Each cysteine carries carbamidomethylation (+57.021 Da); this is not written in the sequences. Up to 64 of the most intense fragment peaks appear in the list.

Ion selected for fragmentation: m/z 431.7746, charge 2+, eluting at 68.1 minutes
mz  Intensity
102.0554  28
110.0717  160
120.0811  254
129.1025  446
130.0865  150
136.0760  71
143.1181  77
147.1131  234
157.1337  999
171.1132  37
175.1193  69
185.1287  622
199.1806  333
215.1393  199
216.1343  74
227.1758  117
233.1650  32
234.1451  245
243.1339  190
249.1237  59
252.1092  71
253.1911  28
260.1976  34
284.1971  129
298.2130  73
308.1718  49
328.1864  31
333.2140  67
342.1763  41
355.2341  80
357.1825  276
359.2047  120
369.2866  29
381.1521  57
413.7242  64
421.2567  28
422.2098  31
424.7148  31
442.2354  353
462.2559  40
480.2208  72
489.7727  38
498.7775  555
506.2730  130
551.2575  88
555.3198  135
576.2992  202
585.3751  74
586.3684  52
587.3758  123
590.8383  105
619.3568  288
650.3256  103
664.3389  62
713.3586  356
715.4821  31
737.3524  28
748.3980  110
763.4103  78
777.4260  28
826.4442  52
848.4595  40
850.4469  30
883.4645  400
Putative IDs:
* FKLDVLK, 90%
PTMs: none
Chemical formula: C42H71N9O10
Matched intensity: 14%
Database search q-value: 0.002
Taxon: Mus musculus
Precursor neutral mass: 861.535 Da
Residues whose order the peaks leave open: L3-V5
Peak annotations: 147.11 -> y1, 260.20 -> y2, 587.38 -> y5, 715.48 -> y6, 129.10 -> y1-H2O, 130.09 -> y1-NH3, 120.08 -> Imm-F
Probably co-isolated: LAILGIHNEVSK, 3+, precursor 431.92. Ions: 185.13 -> b2, 234.15 -> y2, 298.21 -> b3, 333.21 -> y3, 462.26 -> y4, 576.30 -> y5, 713.36 -> y6, 826.44 -> y7, 883.46 -> y8

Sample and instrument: The sample was prepared from Mus musculus. Recorded for this sample: genotype: wild type; health: healthy. Protein cleavage by trypsin. The spectra come from Q Exactive HF-X, and fragmentation was by HCD.